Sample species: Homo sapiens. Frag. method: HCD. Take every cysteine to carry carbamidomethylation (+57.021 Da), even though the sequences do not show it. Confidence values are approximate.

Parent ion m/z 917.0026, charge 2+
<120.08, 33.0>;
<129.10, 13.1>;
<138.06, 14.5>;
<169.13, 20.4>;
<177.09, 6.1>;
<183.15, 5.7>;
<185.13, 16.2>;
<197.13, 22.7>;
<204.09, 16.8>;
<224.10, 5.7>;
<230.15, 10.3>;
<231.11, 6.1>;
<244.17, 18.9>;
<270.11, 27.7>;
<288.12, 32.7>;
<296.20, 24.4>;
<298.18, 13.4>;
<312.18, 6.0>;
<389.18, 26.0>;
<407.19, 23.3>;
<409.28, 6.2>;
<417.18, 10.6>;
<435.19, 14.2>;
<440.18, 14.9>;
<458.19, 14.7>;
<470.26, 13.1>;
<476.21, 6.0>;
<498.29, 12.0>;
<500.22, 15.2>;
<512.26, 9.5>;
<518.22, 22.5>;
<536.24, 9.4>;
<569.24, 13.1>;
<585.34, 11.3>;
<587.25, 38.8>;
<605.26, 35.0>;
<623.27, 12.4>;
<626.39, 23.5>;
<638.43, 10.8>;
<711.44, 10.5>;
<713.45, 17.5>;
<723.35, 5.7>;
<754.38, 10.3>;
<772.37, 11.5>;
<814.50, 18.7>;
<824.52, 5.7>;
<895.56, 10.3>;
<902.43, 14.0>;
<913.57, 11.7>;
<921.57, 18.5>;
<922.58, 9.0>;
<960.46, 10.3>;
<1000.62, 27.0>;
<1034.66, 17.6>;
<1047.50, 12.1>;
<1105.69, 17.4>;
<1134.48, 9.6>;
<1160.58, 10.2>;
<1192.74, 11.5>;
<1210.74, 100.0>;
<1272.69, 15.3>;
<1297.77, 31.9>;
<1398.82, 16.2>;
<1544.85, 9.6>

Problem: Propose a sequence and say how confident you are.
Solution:
  ESAFTSPISVTKPVVLAS, probability 0.99

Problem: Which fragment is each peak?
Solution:
| m/z | ion |
|---|---|
| 177.09 | y2 |
| 713.45 | y7 |
| 814.50 | y8 |
| 913.57 | y9 |
| 1210.74 | y12 |
| 1297.77 | y13 |
| 1398.82 | y14 |
| 288.12 | b3 |
| 435.19 | b4 |
| 536.24 | b5 |
| 623.27 | b6 |
| 895.56 | y9-H2O |
| 1192.74 | y12-H2O |
| 270.11 | b3-H2O |
| 417.18 | b4-H2O |
| 518.22 | b5-H2O |
| 605.26 | b6-H2O |
| 902.43 | b9-H2O |
| 407.19 | a4 |
| 169.13 | internal-PV-CO |
| 185.13 | internal-LA |
| 197.13 | internal-PV |
| 230.15 | internal-TK |
| 296.20 | internal-PVV |
| 298.18 | internal-SPI |
| 409.28 | internal-PVVL |
| 498.29 | internal-PISVT |
| 626.39 | internal-PISVTK |
| 120.08 | Imm-F |

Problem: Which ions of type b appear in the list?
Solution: b3, b4, b5 and b6.

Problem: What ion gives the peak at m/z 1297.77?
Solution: m/z 1297.77 = y13; the last 13 residues (SPISVTKPVVLAS), charge 1+.

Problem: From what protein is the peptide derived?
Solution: Vasculin-like protein 1 (GPBP1L1, Q9HC44), residues 269 to 286.

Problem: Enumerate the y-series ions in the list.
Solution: y2, y7, y8, y9, y12, y13 and y14.